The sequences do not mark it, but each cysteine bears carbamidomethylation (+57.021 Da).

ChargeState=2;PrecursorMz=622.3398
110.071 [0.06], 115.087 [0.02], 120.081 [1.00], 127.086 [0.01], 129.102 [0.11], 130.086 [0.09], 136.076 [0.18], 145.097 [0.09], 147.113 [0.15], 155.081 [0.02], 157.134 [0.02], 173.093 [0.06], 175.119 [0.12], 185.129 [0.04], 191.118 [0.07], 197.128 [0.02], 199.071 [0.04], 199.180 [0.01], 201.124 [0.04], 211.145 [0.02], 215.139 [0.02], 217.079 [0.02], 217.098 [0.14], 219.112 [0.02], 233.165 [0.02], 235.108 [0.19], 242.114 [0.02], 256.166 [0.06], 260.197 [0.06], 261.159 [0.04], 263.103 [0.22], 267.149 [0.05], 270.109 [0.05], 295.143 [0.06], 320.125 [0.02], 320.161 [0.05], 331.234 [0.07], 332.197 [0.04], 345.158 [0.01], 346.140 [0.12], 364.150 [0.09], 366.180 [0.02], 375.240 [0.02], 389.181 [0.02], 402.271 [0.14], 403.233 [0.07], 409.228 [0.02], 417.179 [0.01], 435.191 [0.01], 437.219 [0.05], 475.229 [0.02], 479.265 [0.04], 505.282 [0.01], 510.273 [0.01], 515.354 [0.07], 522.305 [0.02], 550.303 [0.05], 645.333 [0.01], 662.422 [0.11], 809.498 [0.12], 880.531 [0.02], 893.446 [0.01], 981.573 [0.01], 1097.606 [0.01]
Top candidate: FDTAFFIAAIK, almost certain
Modified residues: none | Theoretical neutral mass: 1242.6649 Da | Mass error: +0.2 ppm | Intensity explained: 76% | Backbone bonds with an ion: 9 of 10 | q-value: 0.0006 | From protein: Acyl-coenzyme A diphosphatase NUDT19 (LOC118272065, A0A9R0D895) | Position in protein: 194-204 | Measured neutral mass: 1242.665 Da
Peak assignments: Imm-F at 120.081, y1-18 at 129.102, y1-17 at 130.086, internal TA-28 at 145.097, y1 at 147.113, internal TA-18 at 155.081, internal IA-28 at 157.134, internal TA at 173.093, internal IA at 185.129, internal AF-28 at 191.118, internal AF at 219.112, internal FI-28 at 233.165, a2 at 235.108, internal IAA at 256.166, y2 at 260.197, internal FI at 261.159, b2 at 263.103, internal FF-28 at 267.149, internal FF at 295.143, internal TAF at 320.161, y3 at 331.234, internal FIA at 332.197, b3-18 at 346.140, b3 at 364.150, internal AFF at 366.180, y4 at 402.271, internal FIAA at 403.233, b4-18 at 417.179, b4 at 435.191, internal AFFI at 479.265, y5 at 515.354, y6 at 662.422, y7 at 809.498, y8 at 880.531, y9 at 981.573

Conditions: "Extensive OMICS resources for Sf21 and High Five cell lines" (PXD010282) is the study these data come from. Organisms in this study: Spodoptera frugiperda and Trichoplusia ni. Sample details: strain: Sf21; material: cells; extract: tryptic peptides, high pH reversed-phase prefractionated; method: MaxQuant Andromeda peak list, HCD FTMS. Proteins were subjected to digestion with trypsin. These are deconvoluted peaks, so an ion of higher charge, the precursor included, can appear at its 1+ m/z.